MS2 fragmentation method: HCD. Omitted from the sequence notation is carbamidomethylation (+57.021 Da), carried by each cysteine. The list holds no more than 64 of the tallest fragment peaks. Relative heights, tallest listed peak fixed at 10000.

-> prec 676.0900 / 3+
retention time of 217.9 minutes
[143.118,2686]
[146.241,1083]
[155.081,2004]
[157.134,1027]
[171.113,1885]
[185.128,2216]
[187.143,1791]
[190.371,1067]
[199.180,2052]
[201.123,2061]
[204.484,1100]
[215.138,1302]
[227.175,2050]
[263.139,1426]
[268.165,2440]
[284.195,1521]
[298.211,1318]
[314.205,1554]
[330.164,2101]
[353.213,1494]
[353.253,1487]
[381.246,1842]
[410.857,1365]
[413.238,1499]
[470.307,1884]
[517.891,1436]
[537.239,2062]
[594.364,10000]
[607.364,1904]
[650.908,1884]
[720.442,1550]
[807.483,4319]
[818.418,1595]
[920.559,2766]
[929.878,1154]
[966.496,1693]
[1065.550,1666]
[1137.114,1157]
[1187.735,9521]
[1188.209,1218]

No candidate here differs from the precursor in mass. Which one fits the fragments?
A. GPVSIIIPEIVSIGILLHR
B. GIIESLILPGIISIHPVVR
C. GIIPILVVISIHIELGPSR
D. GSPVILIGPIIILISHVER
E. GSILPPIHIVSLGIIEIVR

(B)

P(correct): 90%
Ion assignments:
* 470.307 = y4
* 607.364 = y5
* 720.442 = y6
* 807.483 = y7
* 920.559 = y8
* 1187.735 = y11
* 594.364 = y11(2+)
* 650.908 = y12(2+)
* 171.113 = b2
* 284.195 = b3
* 413.238 = b4
* 143.118 = a2
* 155.081 = internal PG
* 199.180 = internal II-CO
* 201.123 = internal SL
* 227.175 = internal II
* 268.165 = internal LPG
* 314.205 = internal SLI
* 330.164 = internal IES
* 381.246 = internal ILPG